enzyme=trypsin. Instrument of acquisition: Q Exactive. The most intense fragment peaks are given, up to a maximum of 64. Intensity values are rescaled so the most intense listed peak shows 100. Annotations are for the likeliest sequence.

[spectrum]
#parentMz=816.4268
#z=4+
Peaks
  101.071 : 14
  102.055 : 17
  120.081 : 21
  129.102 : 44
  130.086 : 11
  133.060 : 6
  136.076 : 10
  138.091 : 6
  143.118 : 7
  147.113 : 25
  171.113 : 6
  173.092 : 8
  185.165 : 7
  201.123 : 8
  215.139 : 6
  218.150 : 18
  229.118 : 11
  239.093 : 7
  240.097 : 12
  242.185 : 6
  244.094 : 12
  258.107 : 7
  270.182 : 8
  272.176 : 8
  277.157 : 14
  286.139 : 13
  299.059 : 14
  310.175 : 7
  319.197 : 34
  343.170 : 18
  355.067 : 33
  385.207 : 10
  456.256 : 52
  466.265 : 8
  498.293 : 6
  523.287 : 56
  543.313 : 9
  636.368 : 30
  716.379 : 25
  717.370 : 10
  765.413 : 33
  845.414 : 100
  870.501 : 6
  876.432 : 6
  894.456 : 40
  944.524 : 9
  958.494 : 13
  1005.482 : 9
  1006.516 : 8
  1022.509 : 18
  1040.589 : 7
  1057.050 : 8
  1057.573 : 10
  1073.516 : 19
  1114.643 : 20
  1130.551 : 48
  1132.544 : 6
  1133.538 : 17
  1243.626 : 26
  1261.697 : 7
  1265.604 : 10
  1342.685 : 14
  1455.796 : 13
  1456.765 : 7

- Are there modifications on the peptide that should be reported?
  Negative.

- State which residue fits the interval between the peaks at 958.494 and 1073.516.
  The difference is 115.022, which corresponds to aspartate (D), residue mass 115.027.

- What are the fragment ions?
  * 147.113 = y1
* 218.150 = y2
* 319.197 = y3
* 466.265 = y4
* 523.287 = y5
* 636.368 = y6
* 765.413 = y7
* 894.456 = y8
* 1022.509 = y9
* 1265.604 = y11
* 343.170 = b3
* 456.256 = b4
* 277.157 = b5^2+
* 716.379 = b6
* 845.414 = b7
* 958.494 = b8
* 1073.516 = b9
* 1130.551 = b10
* 1243.626 = b11
* 1342.685 = b12
* 1455.796 = b13
* 1057.050 = b19^2+
* 876.432 = b23^3+
* 129.102 = y1-H2O
* 130.086 = y1-NH3
* 201.123 = y2-NH3
* 310.175 = y6-NH3^2+
* 1005.482 = y9-NH3
* 1132.544 = y10-H2O
* 1133.538 = y10-NH3
* 143.118 = int(GI-CO)
* 171.113 = int(GI)
* 173.092 = int(TA)
* 229.118 = int(DL)
* 240.097 = int(QE-H2O)
* 242.185 = int(IK)
* 244.094 = int(DQ)
* 258.107 = int(QE)
* 270.182 = int(GIV)
* 286.139 = int(IDG)
* 385.207 = int(DGIV)
* 101.071 = Imm-Q
* 102.055 = Imm-E
* 120.081 = Imm-F
* 136.076 = Imm-Y

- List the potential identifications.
  * RADLPYEIDGIVIKVDSLDQQEELGFTAK, 99%

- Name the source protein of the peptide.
  DNA ligase (ligA, O31498), residues 273 to 301.

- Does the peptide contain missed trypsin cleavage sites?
  The missed-cleavage count is 2, with no cut after R1 and K14.